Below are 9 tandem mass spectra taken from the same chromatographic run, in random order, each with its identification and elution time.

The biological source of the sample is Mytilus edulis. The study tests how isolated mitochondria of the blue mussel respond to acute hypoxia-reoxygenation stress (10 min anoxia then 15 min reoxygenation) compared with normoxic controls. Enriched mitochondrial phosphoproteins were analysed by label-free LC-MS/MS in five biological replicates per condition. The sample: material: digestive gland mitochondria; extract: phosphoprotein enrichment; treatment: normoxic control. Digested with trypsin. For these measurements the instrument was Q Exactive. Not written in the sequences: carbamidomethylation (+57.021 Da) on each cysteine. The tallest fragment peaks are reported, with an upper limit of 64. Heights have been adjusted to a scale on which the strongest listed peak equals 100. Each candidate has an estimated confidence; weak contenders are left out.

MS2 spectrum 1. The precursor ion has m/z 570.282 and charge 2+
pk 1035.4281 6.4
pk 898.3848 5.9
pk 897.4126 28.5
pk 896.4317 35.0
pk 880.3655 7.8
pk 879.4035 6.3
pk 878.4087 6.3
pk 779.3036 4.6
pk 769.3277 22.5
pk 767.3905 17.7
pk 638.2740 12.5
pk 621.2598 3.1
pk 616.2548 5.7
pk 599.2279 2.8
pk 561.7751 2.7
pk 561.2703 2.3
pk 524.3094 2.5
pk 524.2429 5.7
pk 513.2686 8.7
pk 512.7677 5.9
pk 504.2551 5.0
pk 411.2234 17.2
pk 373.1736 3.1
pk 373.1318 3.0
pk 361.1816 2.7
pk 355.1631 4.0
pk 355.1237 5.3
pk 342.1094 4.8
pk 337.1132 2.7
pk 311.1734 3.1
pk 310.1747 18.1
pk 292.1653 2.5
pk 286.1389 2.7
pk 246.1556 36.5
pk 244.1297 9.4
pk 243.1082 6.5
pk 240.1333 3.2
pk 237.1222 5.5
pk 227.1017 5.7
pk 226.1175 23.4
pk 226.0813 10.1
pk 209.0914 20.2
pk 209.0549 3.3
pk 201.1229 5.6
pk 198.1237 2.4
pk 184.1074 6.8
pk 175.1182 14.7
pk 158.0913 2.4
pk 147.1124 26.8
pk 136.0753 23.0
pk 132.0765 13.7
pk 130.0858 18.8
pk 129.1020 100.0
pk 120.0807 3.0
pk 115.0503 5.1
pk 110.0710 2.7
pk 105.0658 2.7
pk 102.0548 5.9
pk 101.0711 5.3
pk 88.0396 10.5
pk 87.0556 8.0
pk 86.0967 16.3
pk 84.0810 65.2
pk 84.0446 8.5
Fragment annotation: y1 +K 147.1124 | y2 +Y 310.1747 | y3 +T 411.2234 | y4 +L 524.3094 | y6 +EN 767.3905 | y7 +E 896.4317 | y8^2 +K 512.7677 | b2 +DK 244.1297 | b3 +E 373.1736 | b5 +EN 616.2548 | y1-H2O 129.1020 | y1-NH3 130.0858 | y2-H2O 292.1653 | y7-NH3 879.4035 | y8-NH3^2 504.2551 | b2-H2O 226.1175 | b2-NH3 227.1017 | b3-H2O 355.1631 | b5-NH3 599.2279 | a1 88.0396 | parent-H2O^2 561.2703 | parent-NH3^2 561.7751 | EEN-H2O internal 355.1237 | EEN internal 373.1318 | imm. E-H2O 84.0446 | imm. K-NH3 84.0810 | imm. L/I 86.0967 | imm. N 87.0556 | imm. E 102.0548 | imm. Y 136.0753
Candidate: DKEENLTYK 0.99
Elution time: 26.1 minutes

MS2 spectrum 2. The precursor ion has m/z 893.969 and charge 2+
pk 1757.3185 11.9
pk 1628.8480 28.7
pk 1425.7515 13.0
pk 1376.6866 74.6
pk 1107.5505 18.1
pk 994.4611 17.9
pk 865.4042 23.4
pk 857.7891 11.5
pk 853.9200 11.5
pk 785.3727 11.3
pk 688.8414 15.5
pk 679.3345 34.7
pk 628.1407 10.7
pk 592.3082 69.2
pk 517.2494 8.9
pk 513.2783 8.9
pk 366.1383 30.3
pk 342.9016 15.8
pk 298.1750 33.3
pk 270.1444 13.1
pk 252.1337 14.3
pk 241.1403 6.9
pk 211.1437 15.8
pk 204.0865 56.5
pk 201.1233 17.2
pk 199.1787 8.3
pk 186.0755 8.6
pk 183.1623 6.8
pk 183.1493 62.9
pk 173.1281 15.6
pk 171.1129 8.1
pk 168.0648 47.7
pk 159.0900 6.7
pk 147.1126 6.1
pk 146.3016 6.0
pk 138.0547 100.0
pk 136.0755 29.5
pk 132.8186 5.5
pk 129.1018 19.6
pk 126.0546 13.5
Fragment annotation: y1 +K 147.1126 | y6 592.3082 | y7 +S 679.3345 | y8 +W 865.4042 | y9 +E 994.4611 | y10 +I 1107.5505 | y13 +PTA 1376.6866 | y13^2 688.8414 | b2 +SL 201.1233 | b3 +P 298.1750 | y1-H2O 129.1018 | a2 173.1281 | PTA-H2O internal 252.1337 | PTA internal 270.1444 | imm. W 159.0900
Candidate: SLPIPTAIEWSPSFGGK 0.99
Elution time: 124.7 minutes

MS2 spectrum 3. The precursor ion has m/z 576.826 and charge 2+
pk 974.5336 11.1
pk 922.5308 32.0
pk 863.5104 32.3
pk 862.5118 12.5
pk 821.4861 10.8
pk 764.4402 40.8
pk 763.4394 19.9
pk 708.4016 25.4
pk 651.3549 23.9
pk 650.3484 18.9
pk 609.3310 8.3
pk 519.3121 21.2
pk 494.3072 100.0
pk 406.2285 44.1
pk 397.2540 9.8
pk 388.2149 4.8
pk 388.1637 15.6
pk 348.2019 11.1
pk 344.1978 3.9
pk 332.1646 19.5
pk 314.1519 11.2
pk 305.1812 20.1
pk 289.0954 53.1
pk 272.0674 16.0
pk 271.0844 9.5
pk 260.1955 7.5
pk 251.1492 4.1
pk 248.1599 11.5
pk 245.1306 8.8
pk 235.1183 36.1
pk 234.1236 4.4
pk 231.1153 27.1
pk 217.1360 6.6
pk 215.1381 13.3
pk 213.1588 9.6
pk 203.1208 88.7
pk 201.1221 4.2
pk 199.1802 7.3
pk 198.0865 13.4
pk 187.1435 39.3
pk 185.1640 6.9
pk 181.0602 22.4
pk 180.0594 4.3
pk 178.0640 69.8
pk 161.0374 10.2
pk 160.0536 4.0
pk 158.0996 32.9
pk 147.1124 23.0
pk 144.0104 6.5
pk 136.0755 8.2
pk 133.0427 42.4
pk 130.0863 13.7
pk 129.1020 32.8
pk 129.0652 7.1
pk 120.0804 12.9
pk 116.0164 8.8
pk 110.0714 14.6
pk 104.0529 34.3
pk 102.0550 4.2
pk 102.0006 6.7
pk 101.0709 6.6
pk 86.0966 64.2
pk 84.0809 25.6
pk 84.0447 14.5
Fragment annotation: y1 +K 147.1124 | y2 +L 260.1955 | y3 +H 397.2540 | y4 +P 494.3072 | y5 +D 609.3310 | y6 +V 708.4016 | y7 +I 821.4861 | y8 +T 922.5308 | b2 +MV 231.1153 | b3 +T 332.1646 | y1-H2O 129.1020 | y1-NH3 130.0863 | b3-H2O 314.1519 | a2 203.1208 | PHL internal 348.2019 | imm. K-NH3 84.0809 | imm. L/I 86.0966 | imm. M 104.0529 | imm. H 110.0714
Candidate: MVTIVDPHLK 0.99
Elution time: 63.7 minutes

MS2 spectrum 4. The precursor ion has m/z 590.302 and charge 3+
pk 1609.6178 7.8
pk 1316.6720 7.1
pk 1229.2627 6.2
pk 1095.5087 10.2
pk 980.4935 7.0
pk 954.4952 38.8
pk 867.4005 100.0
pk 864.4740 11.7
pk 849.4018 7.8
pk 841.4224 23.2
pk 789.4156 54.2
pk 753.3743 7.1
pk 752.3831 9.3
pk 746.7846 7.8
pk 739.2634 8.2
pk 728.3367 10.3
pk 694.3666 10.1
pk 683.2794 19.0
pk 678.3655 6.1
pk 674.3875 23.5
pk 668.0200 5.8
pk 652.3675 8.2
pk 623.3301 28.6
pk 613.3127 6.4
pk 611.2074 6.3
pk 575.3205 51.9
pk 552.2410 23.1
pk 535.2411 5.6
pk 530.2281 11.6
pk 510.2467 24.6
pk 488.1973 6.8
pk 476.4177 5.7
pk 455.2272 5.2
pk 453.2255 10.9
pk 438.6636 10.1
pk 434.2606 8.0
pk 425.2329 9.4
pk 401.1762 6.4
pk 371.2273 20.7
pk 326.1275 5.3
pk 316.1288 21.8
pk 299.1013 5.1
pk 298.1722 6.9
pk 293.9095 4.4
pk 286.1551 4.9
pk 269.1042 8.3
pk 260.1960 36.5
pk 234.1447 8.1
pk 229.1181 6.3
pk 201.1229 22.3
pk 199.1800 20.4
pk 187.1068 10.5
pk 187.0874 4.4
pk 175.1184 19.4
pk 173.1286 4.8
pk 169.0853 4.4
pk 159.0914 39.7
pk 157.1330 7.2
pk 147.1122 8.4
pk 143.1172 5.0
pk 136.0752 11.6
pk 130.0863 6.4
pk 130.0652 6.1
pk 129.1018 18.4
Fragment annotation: y1 +K 147.1122 | y2 +L 260.1960 | y4 +WE 575.3205 | y5 +V 674.3875 | y6 +D 789.4156 | y11 1316.6720 | b4 453.2255 | b5 +G 510.2467 | b6 +I 623.3301 | b7 +E 752.3831 | b8 +D 867.4005 | b9 +I 980.4935 | b10 +D 1095.5087 | y1-H2O 129.1018 | y1-NH3 130.0863 | y3-H2O 371.2273 | b8-H2O 849.4018 | a2 157.1330 | a4 425.2329 | DI-CO internal 201.1229 | DI internal 229.1181 | MH internal 269.1042 | VW internal 286.1551 | WE internal 316.1288 | MHG internal 326.1275 | imm. W 159.0914
Candidate: ALMHGIEDIDVWELK 0.99
Elution time: 119.1 minutes

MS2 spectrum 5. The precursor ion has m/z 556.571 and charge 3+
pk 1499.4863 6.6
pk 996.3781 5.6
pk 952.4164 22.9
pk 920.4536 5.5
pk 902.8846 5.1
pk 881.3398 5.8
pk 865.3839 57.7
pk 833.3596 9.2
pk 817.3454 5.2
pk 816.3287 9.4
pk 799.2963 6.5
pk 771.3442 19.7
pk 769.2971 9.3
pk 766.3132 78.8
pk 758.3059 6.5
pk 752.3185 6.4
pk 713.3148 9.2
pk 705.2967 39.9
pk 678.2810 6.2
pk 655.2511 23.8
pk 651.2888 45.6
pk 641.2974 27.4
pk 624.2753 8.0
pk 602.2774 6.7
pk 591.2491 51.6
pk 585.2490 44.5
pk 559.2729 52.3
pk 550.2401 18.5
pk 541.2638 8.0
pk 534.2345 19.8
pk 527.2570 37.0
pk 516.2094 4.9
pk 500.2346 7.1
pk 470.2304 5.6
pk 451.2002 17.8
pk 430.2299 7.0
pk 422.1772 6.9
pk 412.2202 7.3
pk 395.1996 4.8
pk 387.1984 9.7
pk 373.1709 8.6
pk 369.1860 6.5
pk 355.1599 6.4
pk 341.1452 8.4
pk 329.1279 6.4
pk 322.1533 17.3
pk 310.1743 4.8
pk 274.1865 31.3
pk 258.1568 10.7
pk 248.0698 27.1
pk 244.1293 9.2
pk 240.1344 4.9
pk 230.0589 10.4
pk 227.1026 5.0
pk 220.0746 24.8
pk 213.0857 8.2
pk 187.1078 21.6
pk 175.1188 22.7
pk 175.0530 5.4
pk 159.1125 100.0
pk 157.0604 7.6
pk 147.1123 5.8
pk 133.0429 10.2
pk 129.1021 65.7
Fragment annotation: y1 +R 175.1188 | y2 +M(ox) 322.1533 | y3 +E 451.2002 | y5 +GM(ox) 655.2511 | y6 +N 769.2971 | b2 +SV 187.1078 | b4 +KD 430.2299 | b5 +E 559.2729 | y2-CH4SO 258.1568 | y3-CH4SO 387.1984 | y4-CH4SO 534.2345 | y6-CH4SO 705.2967 | y7-CH4SO 833.3596 | b4-H2O 412.2202 | b5-H2O 541.2638 | a2 159.1125 | PDQ internal 341.1452 | KDE-H2O internal 355.1599 | KDE internal 373.1709
Candidate: SVKDEPDQNGM(ox)EM(ox)R 0.99
Elution time: 14.6 minutes

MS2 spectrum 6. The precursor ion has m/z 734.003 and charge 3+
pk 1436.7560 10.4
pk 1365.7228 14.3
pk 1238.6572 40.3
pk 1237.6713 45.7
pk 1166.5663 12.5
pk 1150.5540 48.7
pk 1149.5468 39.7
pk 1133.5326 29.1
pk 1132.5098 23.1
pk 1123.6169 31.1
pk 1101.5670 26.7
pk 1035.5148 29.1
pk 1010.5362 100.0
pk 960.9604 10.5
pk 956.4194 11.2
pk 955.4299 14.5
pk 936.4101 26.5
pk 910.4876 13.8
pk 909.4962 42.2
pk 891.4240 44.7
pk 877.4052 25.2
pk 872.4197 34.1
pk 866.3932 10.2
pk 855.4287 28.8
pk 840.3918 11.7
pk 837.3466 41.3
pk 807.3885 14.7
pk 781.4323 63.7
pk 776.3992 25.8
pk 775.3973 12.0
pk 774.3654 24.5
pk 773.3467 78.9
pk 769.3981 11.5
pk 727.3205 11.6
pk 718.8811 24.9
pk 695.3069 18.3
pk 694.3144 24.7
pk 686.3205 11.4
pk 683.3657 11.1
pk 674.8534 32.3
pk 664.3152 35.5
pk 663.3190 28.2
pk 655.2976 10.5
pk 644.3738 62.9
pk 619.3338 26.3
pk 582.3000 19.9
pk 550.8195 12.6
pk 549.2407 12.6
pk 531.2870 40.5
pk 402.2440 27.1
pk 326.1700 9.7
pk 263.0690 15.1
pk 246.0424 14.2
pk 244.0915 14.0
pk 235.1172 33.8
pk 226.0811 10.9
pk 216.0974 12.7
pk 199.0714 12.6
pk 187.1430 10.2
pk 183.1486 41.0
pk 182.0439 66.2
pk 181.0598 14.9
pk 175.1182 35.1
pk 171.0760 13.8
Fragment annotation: y1 +R 175.1182 | y3 +NL 402.2440 | y4 +E 531.2870 | y5 +I 644.3738 | y6 +H 781.4323 | y7 +Q 909.4962 | y8 +T 1010.5362 | y9 +L 1123.6169 | y10 +N 1237.6713 | y10^2 619.3338 | y11 +Q 1365.7228 | y11^2 683.3657 | y12 +A 1436.7560 | y12^2 718.8811 | y13^2 +T 769.3981 | y15^2 +GD 855.4287 | b2 +DM(ox) 263.0690 | y11-NH3^2 674.8534 | y17-NH3^2 960.9604 | b2-CH4SO 199.0714
Candidate: DM(ox)NNGDTAQNLTQHIENLR 0.99
Elution time: 89.5 minutes

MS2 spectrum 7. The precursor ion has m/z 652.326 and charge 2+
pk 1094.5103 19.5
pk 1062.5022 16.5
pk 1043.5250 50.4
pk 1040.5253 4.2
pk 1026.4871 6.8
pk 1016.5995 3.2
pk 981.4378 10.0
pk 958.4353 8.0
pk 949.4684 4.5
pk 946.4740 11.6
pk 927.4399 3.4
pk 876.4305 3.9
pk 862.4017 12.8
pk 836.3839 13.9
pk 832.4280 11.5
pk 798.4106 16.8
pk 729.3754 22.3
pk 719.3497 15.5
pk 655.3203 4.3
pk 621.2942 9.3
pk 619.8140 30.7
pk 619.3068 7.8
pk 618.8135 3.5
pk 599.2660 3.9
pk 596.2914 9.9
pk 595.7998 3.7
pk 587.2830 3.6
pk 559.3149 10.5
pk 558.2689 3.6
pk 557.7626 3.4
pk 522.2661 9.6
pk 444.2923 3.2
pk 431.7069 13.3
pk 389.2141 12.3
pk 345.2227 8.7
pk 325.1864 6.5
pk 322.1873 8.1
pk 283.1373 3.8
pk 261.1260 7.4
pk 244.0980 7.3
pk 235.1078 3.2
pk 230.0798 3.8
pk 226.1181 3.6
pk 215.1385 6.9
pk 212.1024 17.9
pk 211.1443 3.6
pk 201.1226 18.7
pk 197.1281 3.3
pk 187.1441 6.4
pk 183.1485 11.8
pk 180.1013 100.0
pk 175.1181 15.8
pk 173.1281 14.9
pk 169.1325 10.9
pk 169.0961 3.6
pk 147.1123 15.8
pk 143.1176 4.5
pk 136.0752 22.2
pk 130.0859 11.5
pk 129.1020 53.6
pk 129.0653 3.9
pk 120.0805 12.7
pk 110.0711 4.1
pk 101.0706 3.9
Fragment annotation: y1 +K 147.1123 | y3 +NQ 389.2141 | y5 +GI 559.3149 | y6 +C 719.3497 | y7 +L 832.4280 | y8 +N 946.4740 | y9 +P 1043.5250 | y9^2 522.2661 | b2 +LM(ox) 261.1260 | y1-H2O 129.1020 | y1-NH3 130.0859 | b2-CH4SO 197.1281 | PNL internal 325.1864 | PNLCGI internal 655.3203 | imm. Q 101.0706
Candidate: LM(ox)PNLCGINQK 0.99
Elution time: 58.0 minutes

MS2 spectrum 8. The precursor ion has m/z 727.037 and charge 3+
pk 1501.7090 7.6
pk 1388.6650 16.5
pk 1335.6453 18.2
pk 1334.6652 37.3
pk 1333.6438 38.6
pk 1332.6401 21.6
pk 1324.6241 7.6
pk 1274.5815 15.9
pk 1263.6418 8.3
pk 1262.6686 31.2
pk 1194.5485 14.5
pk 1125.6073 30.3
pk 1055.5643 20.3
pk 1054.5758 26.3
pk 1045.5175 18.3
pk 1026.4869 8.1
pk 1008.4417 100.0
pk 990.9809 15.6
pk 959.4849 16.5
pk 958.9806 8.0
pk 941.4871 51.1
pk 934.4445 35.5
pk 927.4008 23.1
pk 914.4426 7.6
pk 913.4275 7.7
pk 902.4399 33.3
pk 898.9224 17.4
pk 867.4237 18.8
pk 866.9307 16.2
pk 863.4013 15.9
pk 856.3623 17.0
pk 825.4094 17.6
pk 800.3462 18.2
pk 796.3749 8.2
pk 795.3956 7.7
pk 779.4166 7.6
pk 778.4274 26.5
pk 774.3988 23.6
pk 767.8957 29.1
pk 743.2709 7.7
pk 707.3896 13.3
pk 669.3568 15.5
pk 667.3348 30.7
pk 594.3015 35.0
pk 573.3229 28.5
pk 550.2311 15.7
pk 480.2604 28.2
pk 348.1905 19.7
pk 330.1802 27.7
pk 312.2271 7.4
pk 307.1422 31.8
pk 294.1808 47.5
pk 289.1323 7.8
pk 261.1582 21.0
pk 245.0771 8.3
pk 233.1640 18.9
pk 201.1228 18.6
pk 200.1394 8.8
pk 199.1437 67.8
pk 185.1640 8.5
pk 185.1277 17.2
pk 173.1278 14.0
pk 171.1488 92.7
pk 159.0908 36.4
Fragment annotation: y2 +FK 294.1808 | y3 +W 480.2604 | y4 +N 594.3015 | y5 +L 707.3896 | y6 +A 778.4274 | y7 +Y 941.4871 | y8 +L 1054.5758 | y9 +A 1125.6073 | y10 +H 1262.6686 | y13^2 +GSQ 767.8957 | y14^2 +D 825.4094 | y15^2 +M(ox) 898.9224 | y16^2 +A 934.4445 | y17^2 +I 990.9809 | b2 +VV 199.1437 | b3 +I 312.2271 | y15-CH4SO^2 866.9307 | y16-CH4SO^2 902.4399 | y17-CH4SO^2 958.9806 | a2 171.1488 | IA internal 185.1277 | imm. W 159.0908 | y17-CH4SO^2+i 959.4849
Candidate: VVIAM(ox)DGSQHALYALNWFK 0.99
Probable second peptide in the scan: IFSVPDFVGDACK/2 at m/z 727.85, with b2 261.1582 | y2 307.1422 | b3 348.1905 | y5 550.2311 | y9 1008.4417 | y11 1194.5485
Elution time: 115.4 minutes

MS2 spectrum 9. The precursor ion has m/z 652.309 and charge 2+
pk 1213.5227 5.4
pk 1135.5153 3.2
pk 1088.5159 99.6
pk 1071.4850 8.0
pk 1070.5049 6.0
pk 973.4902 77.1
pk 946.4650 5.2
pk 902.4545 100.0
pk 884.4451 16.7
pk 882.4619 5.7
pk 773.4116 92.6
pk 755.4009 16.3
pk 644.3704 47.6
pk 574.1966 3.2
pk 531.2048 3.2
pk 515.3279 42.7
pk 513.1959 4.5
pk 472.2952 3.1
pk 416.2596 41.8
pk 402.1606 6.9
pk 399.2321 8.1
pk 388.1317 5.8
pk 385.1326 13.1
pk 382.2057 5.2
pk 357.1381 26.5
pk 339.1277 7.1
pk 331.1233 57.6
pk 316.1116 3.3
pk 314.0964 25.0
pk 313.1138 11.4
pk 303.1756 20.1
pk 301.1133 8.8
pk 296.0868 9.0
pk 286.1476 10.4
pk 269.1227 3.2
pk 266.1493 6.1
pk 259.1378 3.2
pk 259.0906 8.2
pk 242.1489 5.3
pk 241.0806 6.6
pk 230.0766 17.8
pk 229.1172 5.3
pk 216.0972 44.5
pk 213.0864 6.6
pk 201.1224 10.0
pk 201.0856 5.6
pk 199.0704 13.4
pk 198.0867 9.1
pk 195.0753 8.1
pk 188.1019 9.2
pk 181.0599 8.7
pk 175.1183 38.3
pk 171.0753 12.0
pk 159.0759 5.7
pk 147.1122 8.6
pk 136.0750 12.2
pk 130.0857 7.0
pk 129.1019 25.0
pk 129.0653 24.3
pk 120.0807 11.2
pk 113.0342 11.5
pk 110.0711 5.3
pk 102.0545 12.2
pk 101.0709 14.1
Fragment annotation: y1 +R 175.1183 | y2 +Q 303.1756 | y3 +L 416.2596 | y4 +V 515.3279 | y5 +E 644.3704 | y6 +E 773.4116 | y7 +E 902.4545 | y8 +A 973.4902 | y9 +D 1088.5159 | b2 +TN 216.0972 | b3 +D 331.1233 | b4 +A 402.1606 | b5 +E 531.2048 | y2-NH3 286.1476 | y3-NH3 399.2321 | y6-H2O 755.4009 | y7-H2O 884.4451 | y9-H2O 1070.5049 | y9-NH3 1071.4850 | b2-H2O 198.0867 | b2-NH3 199.0704 | b3-H2O 313.1138 | b3-NH3 314.0964 | b4-NH3 385.1326 | b5-H2O 513.1959 | a2 188.1019 | AE internal 201.0856 | EV-CO internal 201.1224 | EV internal 229.1172 | ND internal 230.0766 | EE-H2O internal 241.0806 | LQ internal 242.1489 | EE internal 259.0906 | NDA internal 301.1133 | DAE internal 316.1116 | EEE internal 388.1317 | imm. Q 101.0709 | imm. E 102.0545
Candidate: TNDAEEEVLQR 0.99
Elution time: 55.7 minutes